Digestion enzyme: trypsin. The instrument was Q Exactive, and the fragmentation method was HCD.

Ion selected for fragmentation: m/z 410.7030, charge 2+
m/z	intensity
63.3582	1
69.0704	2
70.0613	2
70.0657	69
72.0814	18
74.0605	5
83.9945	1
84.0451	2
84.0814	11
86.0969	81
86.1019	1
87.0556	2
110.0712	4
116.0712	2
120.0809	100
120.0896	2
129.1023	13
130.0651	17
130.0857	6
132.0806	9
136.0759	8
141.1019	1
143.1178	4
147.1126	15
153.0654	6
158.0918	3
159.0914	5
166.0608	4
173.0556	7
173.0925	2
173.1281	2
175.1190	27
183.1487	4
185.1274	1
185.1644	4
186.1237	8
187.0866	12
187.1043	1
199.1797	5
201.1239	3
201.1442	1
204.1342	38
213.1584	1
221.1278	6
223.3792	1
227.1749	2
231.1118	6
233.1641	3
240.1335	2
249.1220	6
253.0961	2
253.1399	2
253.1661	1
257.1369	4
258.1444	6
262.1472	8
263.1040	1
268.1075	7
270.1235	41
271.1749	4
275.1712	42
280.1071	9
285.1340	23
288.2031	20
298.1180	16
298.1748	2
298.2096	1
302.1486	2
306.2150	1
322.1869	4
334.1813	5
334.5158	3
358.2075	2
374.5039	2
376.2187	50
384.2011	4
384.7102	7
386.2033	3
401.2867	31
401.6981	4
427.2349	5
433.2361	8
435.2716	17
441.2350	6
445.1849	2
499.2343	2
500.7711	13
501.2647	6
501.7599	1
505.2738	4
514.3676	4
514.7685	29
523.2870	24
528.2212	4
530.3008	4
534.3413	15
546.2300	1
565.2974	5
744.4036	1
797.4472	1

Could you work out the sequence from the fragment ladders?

Neutral mass 819.391 Da (precursor m/z 410.7030, 2+).

Series: y; read from: C-terminus; start: water plus a proton (19.018):
y1 147.1126: +128.0948 = K
y2 204.1342: +57.0216 = G
y3 275.1712: +71.0370 = A
y4 376.2187: +101.0475 = T
y5 523.2870: +147.0683 = F
Delta mass, final y ion to intact peptide (MH+): 297.11 = a gap of unknown composition

Stepping through the b ions from the N-terminus, beginning from a proton (1.007):
b ion 298.1180: +297.1107 = a gap of unknown composition
b ion 445.1849: +147.0669 = F
b ion 546.2300: +101.0451 = T
Step from the last b ion to MH+ less water: 256.16 = possibly K + Q

From these steps alone: [297.1107]FTAGK.

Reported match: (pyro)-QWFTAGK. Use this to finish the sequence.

The gap of 297.1107 is (pyro)-QW, calculated 297.111.
Total: 819.392 Da calculated, 819.391 Da from the precursor.

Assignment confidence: high, 99%
Annotated peaks: y(1) 147.11, y(2) 204.13, y(3) 275.17, y(4) 376.22, y(5) 523.29, y(5)²⁺ 262.15, b(2) 298.12, b(3) 445.18, b(4) 546.23, y(1)-H2O 129.10, y(1)-NH3 130.09, y(2)-H2O 186.12, y(3)-NH3 258.14, y(4)-H2O 358.21, y(5)-H2O 505.27, y(5)-H2O²⁺ 253.14, b(2)-H2O 280.11, b(4)-H2O 528.22, a(1) 84.05, a(2) 270.12, prec-H2O²⁺ 401.70, immonium T 74.06, immonium K-NH3 84.08, immonium F 120.08, immonium W 159.09